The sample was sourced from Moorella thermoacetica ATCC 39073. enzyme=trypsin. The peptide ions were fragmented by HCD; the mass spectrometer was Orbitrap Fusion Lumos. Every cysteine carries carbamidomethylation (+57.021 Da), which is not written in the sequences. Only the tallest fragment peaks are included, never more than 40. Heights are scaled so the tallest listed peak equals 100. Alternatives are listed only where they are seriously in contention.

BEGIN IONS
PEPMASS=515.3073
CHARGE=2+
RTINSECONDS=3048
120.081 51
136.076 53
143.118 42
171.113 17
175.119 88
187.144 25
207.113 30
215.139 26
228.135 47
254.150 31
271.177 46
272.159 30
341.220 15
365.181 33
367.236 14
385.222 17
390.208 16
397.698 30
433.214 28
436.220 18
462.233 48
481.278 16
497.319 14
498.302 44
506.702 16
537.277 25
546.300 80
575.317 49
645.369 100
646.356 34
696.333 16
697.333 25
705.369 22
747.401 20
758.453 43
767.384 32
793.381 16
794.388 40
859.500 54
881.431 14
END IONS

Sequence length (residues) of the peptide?
10 residues long.

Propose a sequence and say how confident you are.
* GITLVLNGSR | high

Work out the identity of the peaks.
a2	143.12
b2	171.11
y1	175.12
b3-H2O	254.15
b3	272.16
b4-H2O	367.24
y4	433.21
y5	546.30
y6	645.37
y7	758.45
y8	859.50

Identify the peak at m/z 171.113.
m/z 171.113: b2, the first 2 residues (GI), charge 1+.

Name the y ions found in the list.
y1, y4, y5, y6, y7 and y8.

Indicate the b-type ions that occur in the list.
b2 and b3.

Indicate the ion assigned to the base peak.
The m/z 645.369 peak is y6, meaning the last 6 residues (VLNGSR), charge 1+.